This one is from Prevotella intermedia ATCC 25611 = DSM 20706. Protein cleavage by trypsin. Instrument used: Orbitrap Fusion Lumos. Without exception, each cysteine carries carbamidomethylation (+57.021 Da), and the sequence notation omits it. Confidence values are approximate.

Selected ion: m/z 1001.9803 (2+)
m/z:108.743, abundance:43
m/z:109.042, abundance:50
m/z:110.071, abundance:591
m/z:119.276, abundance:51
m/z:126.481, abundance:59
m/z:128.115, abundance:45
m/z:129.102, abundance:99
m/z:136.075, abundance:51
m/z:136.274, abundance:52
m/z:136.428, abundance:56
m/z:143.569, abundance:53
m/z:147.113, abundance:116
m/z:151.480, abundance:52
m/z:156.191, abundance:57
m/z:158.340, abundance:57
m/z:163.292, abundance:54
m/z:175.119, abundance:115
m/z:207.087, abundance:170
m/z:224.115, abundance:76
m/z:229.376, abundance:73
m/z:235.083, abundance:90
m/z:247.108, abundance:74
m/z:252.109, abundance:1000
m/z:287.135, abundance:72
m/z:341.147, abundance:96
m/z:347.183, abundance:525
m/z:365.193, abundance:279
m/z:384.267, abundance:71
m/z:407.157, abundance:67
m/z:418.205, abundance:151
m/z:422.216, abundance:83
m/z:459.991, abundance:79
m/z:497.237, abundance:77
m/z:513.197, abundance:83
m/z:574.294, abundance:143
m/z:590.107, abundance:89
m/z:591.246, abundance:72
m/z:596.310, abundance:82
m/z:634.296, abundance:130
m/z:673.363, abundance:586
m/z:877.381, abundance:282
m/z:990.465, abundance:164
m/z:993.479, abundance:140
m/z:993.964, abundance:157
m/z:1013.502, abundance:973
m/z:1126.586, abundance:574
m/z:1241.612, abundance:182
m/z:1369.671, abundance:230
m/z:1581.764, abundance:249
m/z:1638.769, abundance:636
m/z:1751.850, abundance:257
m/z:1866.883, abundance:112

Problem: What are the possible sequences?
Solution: HNIGPDQDIPAGDVGVGGRE (prob. 0.99)

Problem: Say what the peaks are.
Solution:
mz,ion
252.109,b2
1013.502,y11
1638.769,y17
110.071,immonium H
673.363,y7
1126.586,y12
347.183,b3-H2O
877.381,b8
365.193,b3
1751.850,y18
1581.764,y16
1369.671,y14
1241.612,y13
990.465,b9
418.205,y4
574.294,y6
993.479,precursor-NH3++
634.296,b6
341.147,internal PDQ
235.083,b2-NH3
422.216,b4
497.237,internal PAGDVG
224.115,a2
287.135,y2-NH3

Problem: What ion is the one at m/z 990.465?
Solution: m/z 990.465 is identified as b9, representing the first 9 residues (HNIGPDQDI), charge 1+.

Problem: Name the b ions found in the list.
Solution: b2, b3, b4, b6, b8 and b9.